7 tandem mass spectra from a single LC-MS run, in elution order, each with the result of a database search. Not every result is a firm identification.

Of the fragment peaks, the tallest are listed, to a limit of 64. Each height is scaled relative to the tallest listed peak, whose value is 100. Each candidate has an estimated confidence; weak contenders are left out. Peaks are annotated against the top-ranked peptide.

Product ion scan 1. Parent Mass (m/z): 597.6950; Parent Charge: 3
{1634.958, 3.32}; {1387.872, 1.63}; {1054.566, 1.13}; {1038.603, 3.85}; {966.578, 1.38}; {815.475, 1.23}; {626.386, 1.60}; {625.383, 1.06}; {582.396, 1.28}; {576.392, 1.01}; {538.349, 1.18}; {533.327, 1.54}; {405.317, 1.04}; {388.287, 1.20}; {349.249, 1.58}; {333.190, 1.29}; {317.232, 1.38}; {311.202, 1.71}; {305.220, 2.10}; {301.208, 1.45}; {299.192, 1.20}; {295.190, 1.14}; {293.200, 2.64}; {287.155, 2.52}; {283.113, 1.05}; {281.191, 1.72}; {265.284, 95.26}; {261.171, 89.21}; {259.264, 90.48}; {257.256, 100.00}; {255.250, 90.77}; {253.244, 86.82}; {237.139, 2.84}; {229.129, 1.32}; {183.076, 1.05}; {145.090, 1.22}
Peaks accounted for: 261.171 y2-NH3^2, 538.349 y2, 625.383 y3, 1054.566 y7
Top hit: [TMTpro]-K[TMTpro]TQAESSK[TMTpro] (prob. 90%)
Formula: C59[13C]21H138N14[15N]6O24
Cleavages seen: 3 of 7

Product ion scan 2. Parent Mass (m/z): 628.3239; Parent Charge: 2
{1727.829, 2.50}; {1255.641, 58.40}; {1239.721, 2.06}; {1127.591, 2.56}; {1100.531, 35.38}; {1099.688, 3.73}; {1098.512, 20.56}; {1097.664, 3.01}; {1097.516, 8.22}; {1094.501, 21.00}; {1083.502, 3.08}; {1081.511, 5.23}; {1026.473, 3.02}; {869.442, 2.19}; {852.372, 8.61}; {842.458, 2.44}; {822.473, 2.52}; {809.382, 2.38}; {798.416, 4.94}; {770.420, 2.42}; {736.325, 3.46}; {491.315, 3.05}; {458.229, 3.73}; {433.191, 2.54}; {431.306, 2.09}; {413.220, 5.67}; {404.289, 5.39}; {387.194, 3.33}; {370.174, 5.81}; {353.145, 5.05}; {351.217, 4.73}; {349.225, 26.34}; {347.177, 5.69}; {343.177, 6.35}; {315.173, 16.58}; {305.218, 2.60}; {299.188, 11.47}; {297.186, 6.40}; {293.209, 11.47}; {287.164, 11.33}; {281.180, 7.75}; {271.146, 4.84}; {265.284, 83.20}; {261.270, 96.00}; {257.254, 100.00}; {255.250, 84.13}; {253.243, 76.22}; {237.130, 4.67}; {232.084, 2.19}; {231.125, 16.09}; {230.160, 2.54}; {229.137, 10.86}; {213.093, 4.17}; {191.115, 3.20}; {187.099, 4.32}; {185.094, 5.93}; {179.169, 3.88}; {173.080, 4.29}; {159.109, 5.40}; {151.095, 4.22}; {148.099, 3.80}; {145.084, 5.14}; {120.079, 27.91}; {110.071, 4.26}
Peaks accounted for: 120.079 immonium F, 370.174 y3-NH3, 387.194 y3, 404.289 b1, 458.229 y4, 491.315 b2, 770.420 a4, 798.416 b4, 852.372 y7, 869.442 b5, 1081.511 b7, 1255.641 precursor
Top hit: [TMTpro]-VSFC[Carbamidomethyl]APDR (prob. 90%)
Formula: C48[13C]7H87N13[15N]2O16S
Cleavages seen: 5 of 7

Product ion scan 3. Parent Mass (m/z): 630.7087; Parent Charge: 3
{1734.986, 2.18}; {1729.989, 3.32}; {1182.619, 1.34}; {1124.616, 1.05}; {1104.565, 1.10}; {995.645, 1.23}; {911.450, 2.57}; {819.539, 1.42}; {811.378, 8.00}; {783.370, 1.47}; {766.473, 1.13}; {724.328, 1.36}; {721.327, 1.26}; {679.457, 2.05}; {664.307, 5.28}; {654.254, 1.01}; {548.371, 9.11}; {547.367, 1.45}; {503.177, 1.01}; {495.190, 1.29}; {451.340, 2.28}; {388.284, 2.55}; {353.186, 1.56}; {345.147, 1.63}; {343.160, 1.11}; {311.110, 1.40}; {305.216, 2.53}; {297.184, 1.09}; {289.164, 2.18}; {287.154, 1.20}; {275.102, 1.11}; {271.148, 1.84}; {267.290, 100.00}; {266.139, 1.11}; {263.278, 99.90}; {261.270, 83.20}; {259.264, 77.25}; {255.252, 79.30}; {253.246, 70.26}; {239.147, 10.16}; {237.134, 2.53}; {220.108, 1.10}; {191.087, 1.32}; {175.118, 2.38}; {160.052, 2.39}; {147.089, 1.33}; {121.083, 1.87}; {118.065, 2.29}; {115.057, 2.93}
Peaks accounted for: 305.216 tag ion, 548.371 y2, 664.307 b3, 811.378 b4
Top hit: [TMTpro]-DEDFVK[TMTpro]PK[TMTpro] (prob. 90%)
Formula: C68[13C]21H143N13[15N]6O24
Cleavages seen: 3 of 7
Species: Cricetulus griseus

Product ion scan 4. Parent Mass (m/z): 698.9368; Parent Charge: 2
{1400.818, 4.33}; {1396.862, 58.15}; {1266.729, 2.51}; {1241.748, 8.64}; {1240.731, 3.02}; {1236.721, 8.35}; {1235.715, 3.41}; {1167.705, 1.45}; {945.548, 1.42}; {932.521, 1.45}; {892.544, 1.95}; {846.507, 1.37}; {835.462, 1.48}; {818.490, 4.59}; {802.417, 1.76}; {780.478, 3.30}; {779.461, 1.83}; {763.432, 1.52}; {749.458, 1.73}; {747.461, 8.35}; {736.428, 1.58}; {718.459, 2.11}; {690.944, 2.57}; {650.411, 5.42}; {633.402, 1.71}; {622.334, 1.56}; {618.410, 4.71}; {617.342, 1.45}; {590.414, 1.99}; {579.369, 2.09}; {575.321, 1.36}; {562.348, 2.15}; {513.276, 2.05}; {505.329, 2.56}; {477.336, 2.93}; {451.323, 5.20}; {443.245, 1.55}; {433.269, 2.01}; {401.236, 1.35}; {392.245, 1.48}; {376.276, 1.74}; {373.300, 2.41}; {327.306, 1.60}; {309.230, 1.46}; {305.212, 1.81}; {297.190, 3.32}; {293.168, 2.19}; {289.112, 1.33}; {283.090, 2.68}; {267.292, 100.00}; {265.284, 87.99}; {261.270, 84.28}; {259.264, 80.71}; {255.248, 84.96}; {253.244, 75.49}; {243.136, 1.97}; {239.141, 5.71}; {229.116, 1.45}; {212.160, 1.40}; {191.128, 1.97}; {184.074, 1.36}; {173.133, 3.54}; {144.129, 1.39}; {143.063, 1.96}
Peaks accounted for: 305.212 tag ion, 392.245 b1, 451.323 y1, 477.336 a2, 505.329 b2, 562.348 y2-NH3, 579.369 y2, 590.414 a3, 618.410 b3, 650.411 y3, 747.461 b4, 779.461 y4, 818.490 b5, 892.544 y5, 1396.862 precursor
Top hit: [TMTpro]-SILEAQK[TMTpro] (prob. 75%); or [TMTpro]-SLLEAQK[TMTpro] (prob. 10%); or [TMTpro]-SLIEAQK[TMTpro] (prob. 10%)

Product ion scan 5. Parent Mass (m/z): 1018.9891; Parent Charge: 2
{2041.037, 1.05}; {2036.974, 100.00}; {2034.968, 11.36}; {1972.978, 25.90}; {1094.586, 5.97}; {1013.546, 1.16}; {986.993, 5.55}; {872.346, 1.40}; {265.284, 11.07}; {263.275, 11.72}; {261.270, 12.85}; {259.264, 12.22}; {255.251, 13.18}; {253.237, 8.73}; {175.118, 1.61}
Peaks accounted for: 175.118 y1, 872.346 y7, 986.993 precursor-CH4SO^2, 2036.974 precursor
Top hit: [TMTpro]-LLM[Oxidation]MAGIDDC[Carbamidomethyl]YTSAR (prob. 30%); or [TMTpro]-LLMM[Oxidation]AGIDDC[Carbamidomethyl]YTSAR (prob. 25%)

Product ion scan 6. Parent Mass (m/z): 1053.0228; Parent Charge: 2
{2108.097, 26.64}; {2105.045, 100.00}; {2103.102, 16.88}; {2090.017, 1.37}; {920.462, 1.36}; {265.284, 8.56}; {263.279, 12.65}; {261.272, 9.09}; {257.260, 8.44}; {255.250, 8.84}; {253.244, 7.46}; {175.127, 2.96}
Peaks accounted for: 920.462 y7, 2105.045 precursor
Top hit: [TMTpro]-TFPEMQFFQQENVR (prob. 60%)

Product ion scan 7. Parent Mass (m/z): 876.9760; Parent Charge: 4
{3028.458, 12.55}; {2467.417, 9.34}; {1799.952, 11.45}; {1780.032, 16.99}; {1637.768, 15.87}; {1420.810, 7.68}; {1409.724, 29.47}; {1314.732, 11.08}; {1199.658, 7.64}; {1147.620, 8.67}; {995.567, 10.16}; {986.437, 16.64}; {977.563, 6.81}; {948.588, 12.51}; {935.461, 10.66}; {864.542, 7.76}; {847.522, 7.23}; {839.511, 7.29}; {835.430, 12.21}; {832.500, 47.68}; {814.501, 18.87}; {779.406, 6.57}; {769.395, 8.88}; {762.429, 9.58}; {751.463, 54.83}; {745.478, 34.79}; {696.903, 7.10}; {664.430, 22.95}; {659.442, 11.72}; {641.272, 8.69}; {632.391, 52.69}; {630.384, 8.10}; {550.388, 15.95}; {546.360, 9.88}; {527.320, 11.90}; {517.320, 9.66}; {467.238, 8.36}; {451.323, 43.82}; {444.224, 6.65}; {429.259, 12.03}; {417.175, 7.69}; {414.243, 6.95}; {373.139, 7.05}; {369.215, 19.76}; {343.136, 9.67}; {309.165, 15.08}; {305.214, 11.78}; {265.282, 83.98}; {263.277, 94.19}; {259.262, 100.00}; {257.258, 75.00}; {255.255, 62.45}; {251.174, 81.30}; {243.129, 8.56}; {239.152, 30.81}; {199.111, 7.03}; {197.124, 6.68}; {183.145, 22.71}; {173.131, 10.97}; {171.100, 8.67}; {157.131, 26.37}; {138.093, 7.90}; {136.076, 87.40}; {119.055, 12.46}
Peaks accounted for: 136.076 immonium Y, 305.214 tag ion, 451.323 y1, 550.388 y2, 632.391 b3, 664.430 y3, 745.478 b4, 751.463 y4, 814.501 b5-H2O, 832.500 b5, 847.522 y5-NH3, 864.542 y5, 977.563 b6-H2O, 995.567 b6, 1409.724 b11
Top hit: [TMTpro]-LVDISYGGENGFNQAIELSTEVLSNVK[TMTpro] (prob. 90%)
Formula: C143[13C]14H252N34[15N]4O51
Cleavages seen: 10 of 26

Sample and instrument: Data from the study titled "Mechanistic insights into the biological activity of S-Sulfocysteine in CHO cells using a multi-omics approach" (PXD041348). The biological source of the sample is Cricetulus griseus. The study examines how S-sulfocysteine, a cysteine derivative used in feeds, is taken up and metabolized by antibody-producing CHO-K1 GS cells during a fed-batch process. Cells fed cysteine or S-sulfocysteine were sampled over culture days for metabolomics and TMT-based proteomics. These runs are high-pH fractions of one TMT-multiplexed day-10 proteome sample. Conditions of this sample: run type: fraction series; strain: CHO-K1 GS; material: cells; extract: tryptic peptides, high pH reversed-phase fraction; fraction: fraction 3. The proteins were cleaved with trypsin. The spectra were recorded on timsTOF Pro.